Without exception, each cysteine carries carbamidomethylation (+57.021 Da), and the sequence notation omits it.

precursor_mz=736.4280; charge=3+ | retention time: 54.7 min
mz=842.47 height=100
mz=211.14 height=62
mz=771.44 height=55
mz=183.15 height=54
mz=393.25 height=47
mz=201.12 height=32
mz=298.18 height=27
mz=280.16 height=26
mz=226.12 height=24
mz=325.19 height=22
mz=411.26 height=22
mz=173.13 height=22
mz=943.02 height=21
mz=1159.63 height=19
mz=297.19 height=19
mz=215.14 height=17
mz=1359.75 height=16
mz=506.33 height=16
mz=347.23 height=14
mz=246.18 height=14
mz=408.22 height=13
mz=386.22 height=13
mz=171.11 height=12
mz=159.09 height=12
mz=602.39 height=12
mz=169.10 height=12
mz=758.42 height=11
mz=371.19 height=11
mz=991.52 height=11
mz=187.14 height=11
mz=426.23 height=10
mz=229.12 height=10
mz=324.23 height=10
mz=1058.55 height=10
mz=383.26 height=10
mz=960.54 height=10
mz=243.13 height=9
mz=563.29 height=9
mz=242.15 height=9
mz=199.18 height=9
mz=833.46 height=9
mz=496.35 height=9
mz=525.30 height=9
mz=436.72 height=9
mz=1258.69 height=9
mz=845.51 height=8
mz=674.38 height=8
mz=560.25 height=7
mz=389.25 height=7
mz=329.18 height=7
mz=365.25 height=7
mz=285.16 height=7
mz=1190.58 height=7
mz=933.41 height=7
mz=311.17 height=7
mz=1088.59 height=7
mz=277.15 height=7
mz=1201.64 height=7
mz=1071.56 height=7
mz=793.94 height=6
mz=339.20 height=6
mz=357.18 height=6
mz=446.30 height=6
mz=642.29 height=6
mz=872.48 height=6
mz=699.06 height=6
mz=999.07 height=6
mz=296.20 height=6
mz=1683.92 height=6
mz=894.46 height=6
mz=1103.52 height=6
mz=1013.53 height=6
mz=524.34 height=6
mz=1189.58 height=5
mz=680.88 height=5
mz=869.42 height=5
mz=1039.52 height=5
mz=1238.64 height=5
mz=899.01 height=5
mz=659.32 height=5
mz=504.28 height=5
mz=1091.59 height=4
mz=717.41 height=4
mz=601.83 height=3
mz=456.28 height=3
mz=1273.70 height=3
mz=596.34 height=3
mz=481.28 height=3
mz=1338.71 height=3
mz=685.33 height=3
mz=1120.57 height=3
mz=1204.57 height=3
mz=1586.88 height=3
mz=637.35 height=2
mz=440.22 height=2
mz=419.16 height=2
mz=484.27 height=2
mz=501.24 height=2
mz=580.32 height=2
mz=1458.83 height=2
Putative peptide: LPISIPAGVTVAQDKDGVVTVK
Match confidence: 0.99
Mods: none | Calculated monoisotopic mass: 2206.2573 Da
Labelled peaks: {"int PA": 169.10, "int VA": 171.11, "int IS-28": 173.13, "a2": 183.15, "int IS": 201.12, "b2": 211.14, "y4-17(2+)": 215.14, "int PAG": 226.12, "y2": 246.18, "int PIS-18": 280.16, "int PIS": 298.18, "b3": 324.23, "int PAGV": 325.19, "int AGVT": 329.18, "int IPAG": 339.20, "y3": 347.23, "int DGVV": 371.19, "a4": 383.26, "b4-18": 393.25, "b4": 411.26, "int PAGVT": 426.23, "y4": 446.30, "a5": 496.35, "b5-18": 506.33, "b5": 524.34, "int PAGVTV": 525.30, "y11(2+)": 580.32, "y6": 602.39, "y7": 717.41, "y15(2+)": 758.42, "y16(2+)": 793.94, "y17-18(2+)": 833.46, "y17(2+)": 842.47, "y8": 845.51, "b18-18(2+)": 872.48, "y18(2+)": 899.01, "y9": 960.54, "y20(2+)": 999.07, "y10-17": 1071.56, "y10": 1088.59, "y11": 1159.63, "y12": 1258.69, "y13": 1359.75, "y14": 1458.83, "y16": 1586.88, "y17": 1683.92}

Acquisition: Proteins were digested with trypsin. Data acquired on Q Exactive HF.